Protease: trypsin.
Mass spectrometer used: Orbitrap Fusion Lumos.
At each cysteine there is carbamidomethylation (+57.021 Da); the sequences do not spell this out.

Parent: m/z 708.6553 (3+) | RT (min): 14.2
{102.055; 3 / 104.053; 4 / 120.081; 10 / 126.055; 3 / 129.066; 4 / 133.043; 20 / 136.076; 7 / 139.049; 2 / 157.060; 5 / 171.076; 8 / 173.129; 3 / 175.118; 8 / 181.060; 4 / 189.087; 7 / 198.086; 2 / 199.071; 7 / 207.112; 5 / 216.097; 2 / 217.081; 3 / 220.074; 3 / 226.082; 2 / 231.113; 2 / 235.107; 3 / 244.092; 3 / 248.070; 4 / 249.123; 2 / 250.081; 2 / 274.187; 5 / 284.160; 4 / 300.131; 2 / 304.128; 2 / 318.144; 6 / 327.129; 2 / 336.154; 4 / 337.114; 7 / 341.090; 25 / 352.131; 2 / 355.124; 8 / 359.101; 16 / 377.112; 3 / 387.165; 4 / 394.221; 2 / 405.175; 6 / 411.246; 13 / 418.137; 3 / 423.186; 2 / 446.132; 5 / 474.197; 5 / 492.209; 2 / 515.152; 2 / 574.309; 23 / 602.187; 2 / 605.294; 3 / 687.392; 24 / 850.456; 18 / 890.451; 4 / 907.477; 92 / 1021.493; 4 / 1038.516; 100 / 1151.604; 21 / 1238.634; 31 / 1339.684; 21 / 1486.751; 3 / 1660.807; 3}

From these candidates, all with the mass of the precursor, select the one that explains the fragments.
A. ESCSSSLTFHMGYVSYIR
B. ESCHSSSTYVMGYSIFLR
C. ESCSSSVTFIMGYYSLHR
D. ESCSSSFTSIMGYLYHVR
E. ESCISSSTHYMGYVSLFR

D

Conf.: 99%
Annotation: 175.118 y1; 274.187 y2; 411.246 y3; 574.309 y4; 687.392 y5; 850.456 y6; 907.477 y7; 1038.516 y8; 1151.604 y9; 1238.634 y10; 1339.684 y11; 1486.751 y12; 1660.807 y14; 217.081 b2; 377.112 b3; 394.221 y3-NH3; 890.451 y7-NH3; 1021.493 y8-NH3; 199.071 b2-H2O; 359.101 b3-H2O; 446.132 b4-H2O; 102.055 a1; 189.087 a2; 207.112 SF-CO internal; 220.074 SC-CO internal; 231.113 FT-H2O internal; 235.107 SF internal; 248.070 SC internal; 249.123 FT internal; 318.144 SFT-H2O internal; 336.154 SFT internal; 352.131 MGY internal; 423.186 SSFT internal; 104.053 imm M; 120.081 imm F; 133.043 imm C(cam); 136.076 imm Y